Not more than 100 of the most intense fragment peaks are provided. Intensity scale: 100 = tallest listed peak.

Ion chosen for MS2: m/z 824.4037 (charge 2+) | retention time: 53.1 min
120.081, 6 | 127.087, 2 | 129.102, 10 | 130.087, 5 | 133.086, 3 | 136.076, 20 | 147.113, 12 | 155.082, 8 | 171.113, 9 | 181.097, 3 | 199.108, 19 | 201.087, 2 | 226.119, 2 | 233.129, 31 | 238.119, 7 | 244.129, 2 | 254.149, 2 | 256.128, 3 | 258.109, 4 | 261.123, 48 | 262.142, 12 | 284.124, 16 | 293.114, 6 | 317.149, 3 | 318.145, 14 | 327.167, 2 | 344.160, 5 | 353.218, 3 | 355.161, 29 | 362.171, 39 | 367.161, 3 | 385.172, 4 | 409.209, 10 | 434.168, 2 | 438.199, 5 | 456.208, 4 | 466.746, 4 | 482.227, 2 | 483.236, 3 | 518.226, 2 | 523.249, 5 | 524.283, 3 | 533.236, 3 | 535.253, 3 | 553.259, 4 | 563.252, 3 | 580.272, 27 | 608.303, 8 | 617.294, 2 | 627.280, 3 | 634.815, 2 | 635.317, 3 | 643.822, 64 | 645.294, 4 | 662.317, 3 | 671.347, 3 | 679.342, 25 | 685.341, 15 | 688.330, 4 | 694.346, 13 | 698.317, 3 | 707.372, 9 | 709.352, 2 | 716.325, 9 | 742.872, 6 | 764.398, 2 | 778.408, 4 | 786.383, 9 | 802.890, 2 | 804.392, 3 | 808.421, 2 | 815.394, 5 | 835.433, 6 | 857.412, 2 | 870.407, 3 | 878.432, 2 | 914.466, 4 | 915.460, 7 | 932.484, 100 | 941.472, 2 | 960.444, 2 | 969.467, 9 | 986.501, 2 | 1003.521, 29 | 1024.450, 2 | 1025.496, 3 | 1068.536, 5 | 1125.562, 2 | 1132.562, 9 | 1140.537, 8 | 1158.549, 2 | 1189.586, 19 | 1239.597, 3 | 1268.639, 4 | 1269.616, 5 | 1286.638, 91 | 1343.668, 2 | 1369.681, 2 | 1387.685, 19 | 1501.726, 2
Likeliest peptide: YPTPGEAPGVVGNFN(+0.98)K - 99%
Modifications: deamidation on N15 | Elemental formula: C75H110N18O24 | Precursor error: -0.7 ppm | Bond coverage: 15 of 15 | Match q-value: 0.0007 | Protein: P-type phospholipid transporter (Abca1, G3GTZ6) | Location: 84-99 | Taxon: Cricetulus griseus | Observed mass: 1646.793 Da | Order not shown by the fragments: none
Peak annotations: 120.081 -> imm(F), 127.087 -> internal PG-28, 129.102 -> y1-18, 130.087 -> y1-17, 136.076 -> imm(Y), 147.113 -> y1, 155.082 -> internal PG, 171.113 -> internal PT-28, 181.097 -> internal PT-18, 199.108 -> internal PT, 201.087 -> internal EA, 226.119 -> internal APG, 233.129 -> a2, 238.119 -> internal TPG-18, 244.129 -> y2-18, 254.149 -> internal PGV, 256.128 -> internal TPG, 258.109 -> internal GEA, 261.123 -> b2, 262.142 -> y2, 284.124 -> internal PGE, 344.160 -> b3-18, 353.218 -> internal PGVV, 355.161 -> internal PGEA, 362.171 -> b3, 385.172 -> internal TPGE, 409.209 -> y3, 434.168 -> internal GNFN(+0.98), 466.746 -> y9(2+), 482.227 -> internal PTPGE, 523.249 -> y4, 524.283 -> internal PGVVGN, 553.259 -> internal PTPGEA, 580.272 -> y5, 617.294 -> a6, 627.280 -> b6-18, 634.815 -> y13-18(2+), 635.317 -> y13-18(2+) M+1, 643.822 -> y13(2+), 645.294 -> b6, 662.317 -> y6-17, 679.342 -> y6, 685.341 -> y14-18(2+), 688.330 -> a7, 694.346 -> y14(2+), 698.317 -> b7-18, 716.325 -> b7, 742.872 -> y15(2+), 778.408 -> y7, 815.394 -> precursor-18(2+), 835.433 -> y8, 870.407 -> b9, 915.460 -> y9-17, 932.484 -> y9, 941.472 -> a10, 969.467 -> b10, 986.501 -> y10-17, 1003.521 -> y10, 1068.536 -> b11, 1125.562 -> b12, 1132.562 -> y11, 1189.586 -> y12, 1239.597 -> b13, 1269.616 -> y13-17, 1286.638 -> y13, 1369.681 -> y14-18, 1387.685 -> y14

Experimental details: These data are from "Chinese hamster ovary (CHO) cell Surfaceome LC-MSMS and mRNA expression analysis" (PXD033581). Species sampled: Cricetulus griseus. The sample: strain: CHO cells; material: cells; extract: cell surface capture N-glycopeptides (biotin hydrazide, streptavidin, PNGaseF release). Digestion of the proteins employed trypsin. Instrument | Q Exactive HF-X.